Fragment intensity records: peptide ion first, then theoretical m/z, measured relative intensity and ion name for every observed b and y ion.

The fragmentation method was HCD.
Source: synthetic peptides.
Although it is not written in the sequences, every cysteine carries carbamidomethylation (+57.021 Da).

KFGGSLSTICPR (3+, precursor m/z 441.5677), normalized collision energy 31
136.589 1 y2++
175.119 32 y1
216.605 3 y3++
272.172 35 y2
273.147 8 y4++
276.171 3 b2
390.214 2 b4
432.202 100 y3
477.246 34 b5
526.266 5 b10++
545.286 62 y4
590.330 25 b6
646.334 42 y5
677.362 8 b7
733.366 27 y6

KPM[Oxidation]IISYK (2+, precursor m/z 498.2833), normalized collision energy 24
147.113 64 y1
226.155 10 b2
310.176 23 y2
343.699 2 b6++
373.190 2 b3
385.709 3 y6++
397.208 19 y3
425.231 3 b7++
434.236 100 y7++
486.274 5 b4
510.292 7 y4
599.359 14 b5
623.376 7 y5
686.391 30 b6
770.412 14 y6
849.454 52 b7
867.464 80 y7

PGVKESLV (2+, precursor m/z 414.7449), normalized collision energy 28
118.086 100 y1
155.081 52 b2
191.626 1 b4++
231.170 23 y2
254.150 33 b3
256.147 6 b5++
299.663 19 b6++
318.202 2 y3
356.205 33 b7++
382.245 27 b4
447.245 3 y4
511.287 26 b5
575.340 32 y5
598.320 48 b6
674.408 14 y6
711.404 66 b7
731.430 61 y7

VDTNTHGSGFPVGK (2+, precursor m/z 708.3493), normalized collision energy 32
147.113 17 y1
204.134 100 y2
215.103 15 b2
303.203 14 y3
316.150 6 b3
400.255 80 y4
430.193 3 b4
443.233 14 y9++
493.756 7 y10++
508.725 4 b10++
531.241 6 b5
547.324 5 y5
550.778 9 y11++
557.252 7 b11++
601.302 39 y12++
604.345 7 y6
658.815 22 y13++
668.300 15 b6
691.377 10 y7
725.321 7 b7
748.399 49 y8
812.353 8 b8
869.375 16 b9
885.458 36 y9
986.505 14 y10
1016.443 77 b10
1100.548 6 y11
1113.496 9 b11
1201.596 4 y12
1212.564 20 b12
1269.586 5 b13
1316.623 2 y13

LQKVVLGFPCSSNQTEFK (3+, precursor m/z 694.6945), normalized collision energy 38
147.113 100 y1
242.150 48 b2
294.181 78 y2
423.224 23 y3
469.313 24 b4
524.271 36 y4
568.382 15 b5
599.264 27 y10++
766.373 22 y6
853.405 31 y7
885.556 12 b8
940.437 57 y8
1100.468 44 y9
1197.521 33 y10